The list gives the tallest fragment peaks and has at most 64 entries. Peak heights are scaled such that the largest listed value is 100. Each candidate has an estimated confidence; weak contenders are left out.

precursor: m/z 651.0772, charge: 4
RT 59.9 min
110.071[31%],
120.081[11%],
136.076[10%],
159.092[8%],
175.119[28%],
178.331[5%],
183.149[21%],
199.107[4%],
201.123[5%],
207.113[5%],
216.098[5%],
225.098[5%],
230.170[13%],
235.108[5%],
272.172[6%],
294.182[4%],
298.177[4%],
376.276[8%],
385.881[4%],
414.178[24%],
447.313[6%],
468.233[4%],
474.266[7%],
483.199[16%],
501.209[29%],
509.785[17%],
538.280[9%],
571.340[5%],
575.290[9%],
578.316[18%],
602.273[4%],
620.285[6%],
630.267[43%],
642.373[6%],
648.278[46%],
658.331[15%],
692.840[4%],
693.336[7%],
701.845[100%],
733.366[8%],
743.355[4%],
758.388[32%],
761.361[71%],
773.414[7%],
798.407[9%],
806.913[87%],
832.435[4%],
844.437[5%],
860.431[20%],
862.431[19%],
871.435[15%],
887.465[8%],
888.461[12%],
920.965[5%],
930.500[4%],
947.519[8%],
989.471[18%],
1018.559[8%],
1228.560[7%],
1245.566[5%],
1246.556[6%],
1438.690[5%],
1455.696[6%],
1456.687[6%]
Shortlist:
#1 [Acetyl]-AYHSFLVEPISC[Carbamidomethyl]HAWNK[TMT6plex]DR (0.99)
Modified residues: acetylation on the N-terminus, carbamidomethylation on C12 and a TMT 6/10/11-plex tag on K17
Formula: C115[13C]4H174N31[15N]O32S
Theoretical neutral mass: 2600.2797 Da
Matched intensity: 85%
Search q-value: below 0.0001
Protein: Actin-related protein 2/3 complex subunit 1B (ARPC1B, O15143)
Organism: Homo sapiens
Neutral mass: 2600.280 Da
Fragment assignments:
* 175.12 = y1 +R
* 947.52 = y5
* 474.27 = y5²⁺
* 1018.56 = y6 +A
* 509.79 = y6²⁺
* 578.32 = y7²⁺ +H
* 385.88 = y7³⁺
* 658.33 = y8²⁺ +C[Carbamidomethyl]
* 701.85 = y9²⁺ +S
* 468.23 = y9³⁺
* 758.39 = y10²⁺ +I
* 806.91 = y11²⁺ +P
* 538.28 = y11³⁺
* 871.44 = y12²⁺ +E
* 920.97 = y13²⁺ +V
* 414.18 = b3 +[Acetyl]-AYH
* 501.21 = b4 +S
* 648.28 = b5 +F
* 761.36 = b6 +L
* 860.43 = b7 +V
* 989.47 = b8 +E
* 930.50 = y5-NH3
* 692.84 = y9-H2O²⁺
* 693.34 = y9-NH3²⁺
* 798.41 = y11-NH3²⁺
* 862.43 = y12-H2O²⁺
* 483.20 = b4-H2O
* 630.27 = b5-H2O
* 743.36 = b6-H2O
* 620.29 = a5
* 733.37 = a6
* 832.44 = a7
* 201.12 = IS internal
* 207.11 = SF-CO internal
* 225.10 = HS internal
* 235.11 = SF internal
* 298.18 = PIS internal
* 773.41 = WNK[TMT6plex]D internal
* 110.07 = Imm-H
* 120.08 = Imm-F
* 136.08 = Imm-Y
* 159.09 = Imm-W
* 230.17 = cleaved tag

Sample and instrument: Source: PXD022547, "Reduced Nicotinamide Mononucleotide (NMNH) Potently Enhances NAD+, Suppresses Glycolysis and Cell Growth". organism=Homo sapiens. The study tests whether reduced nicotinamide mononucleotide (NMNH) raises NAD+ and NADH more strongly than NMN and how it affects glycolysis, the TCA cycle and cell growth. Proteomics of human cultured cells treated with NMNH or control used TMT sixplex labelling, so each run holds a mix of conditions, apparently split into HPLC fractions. Recorded for this sample: material: cultured cells. Cleaved with trypsin. Mass spectrometer Orbitrap Fusion Lumos, fragmentation HCD.